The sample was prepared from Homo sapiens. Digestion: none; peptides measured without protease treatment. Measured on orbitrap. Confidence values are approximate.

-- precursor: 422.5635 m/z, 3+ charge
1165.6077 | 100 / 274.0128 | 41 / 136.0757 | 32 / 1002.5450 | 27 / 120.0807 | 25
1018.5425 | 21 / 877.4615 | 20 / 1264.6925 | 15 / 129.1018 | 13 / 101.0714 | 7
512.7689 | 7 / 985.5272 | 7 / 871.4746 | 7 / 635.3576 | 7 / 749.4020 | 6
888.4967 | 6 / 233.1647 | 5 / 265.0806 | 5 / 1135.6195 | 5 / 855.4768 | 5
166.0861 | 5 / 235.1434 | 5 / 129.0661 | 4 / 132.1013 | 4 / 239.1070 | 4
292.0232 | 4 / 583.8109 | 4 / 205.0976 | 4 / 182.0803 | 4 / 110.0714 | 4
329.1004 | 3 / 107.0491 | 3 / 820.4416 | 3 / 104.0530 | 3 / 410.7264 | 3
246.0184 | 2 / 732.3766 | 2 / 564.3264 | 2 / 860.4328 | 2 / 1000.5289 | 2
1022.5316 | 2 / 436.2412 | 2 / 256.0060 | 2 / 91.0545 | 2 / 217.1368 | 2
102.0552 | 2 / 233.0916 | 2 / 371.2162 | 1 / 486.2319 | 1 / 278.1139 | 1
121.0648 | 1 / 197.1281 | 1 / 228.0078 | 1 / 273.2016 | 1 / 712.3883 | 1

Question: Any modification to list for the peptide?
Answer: Modifications to report: none.

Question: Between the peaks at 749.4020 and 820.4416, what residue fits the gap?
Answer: Difference 71.0396, in line with alanine (A) (residue mass 71.0371).

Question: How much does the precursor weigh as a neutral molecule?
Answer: The neutral mass is 1264.669 Da, from (m/z − 1.00728) × 3.

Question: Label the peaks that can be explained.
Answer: y(1) = 166.0861 | y(4) = 564.3264 | y(5) = 635.3576 | y(6) = 749.4020 | y(7) = 820.4416 | y(7)^2 = 410.7264 | y(8) = 877.4615 | y(9)^2 = 512.7689 | b(2) = 129.0661 | y(6)-NH3 = 732.3766 | y(8)-NH3 = 860.4328 | a(2) = 101.0714 | imm(F) = 120.0807

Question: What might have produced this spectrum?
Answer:
1) GALFGANANRKF | 99%